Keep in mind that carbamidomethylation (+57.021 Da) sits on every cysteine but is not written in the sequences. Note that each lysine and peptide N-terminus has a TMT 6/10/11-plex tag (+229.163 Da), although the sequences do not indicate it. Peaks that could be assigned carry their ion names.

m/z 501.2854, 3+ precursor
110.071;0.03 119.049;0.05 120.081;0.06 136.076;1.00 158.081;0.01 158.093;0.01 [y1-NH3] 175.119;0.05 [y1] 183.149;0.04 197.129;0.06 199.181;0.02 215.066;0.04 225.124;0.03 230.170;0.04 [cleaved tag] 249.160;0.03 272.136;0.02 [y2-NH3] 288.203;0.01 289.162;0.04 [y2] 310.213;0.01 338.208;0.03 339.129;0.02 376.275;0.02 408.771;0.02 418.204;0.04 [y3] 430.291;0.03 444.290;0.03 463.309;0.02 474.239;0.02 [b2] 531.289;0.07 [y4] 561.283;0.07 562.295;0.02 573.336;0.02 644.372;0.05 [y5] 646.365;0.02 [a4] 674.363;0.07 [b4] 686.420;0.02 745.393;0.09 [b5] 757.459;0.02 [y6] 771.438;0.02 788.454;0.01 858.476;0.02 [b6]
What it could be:
1) DESLALLIENR, very high, 99%
Elemental formula: C62[13C]4H113N16[15N]O22 | Calculated monoisotopic mass: 1500.8351 Da | Precursor mass error: -0.5 ppm | Intensity explained: 24% | Backbone bonds with an ion: 8 of 10 | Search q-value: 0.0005 | Neutral mass: 1500.834 Da | Order taken from the database: D1-E2, S3-L4

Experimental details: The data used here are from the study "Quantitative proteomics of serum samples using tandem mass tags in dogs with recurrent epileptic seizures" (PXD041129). Derived from Canis lupus. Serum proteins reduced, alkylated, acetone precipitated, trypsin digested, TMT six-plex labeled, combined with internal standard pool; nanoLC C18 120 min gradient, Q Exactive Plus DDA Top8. Sample details: material: serum. Proteolysis was carried out with trypsin.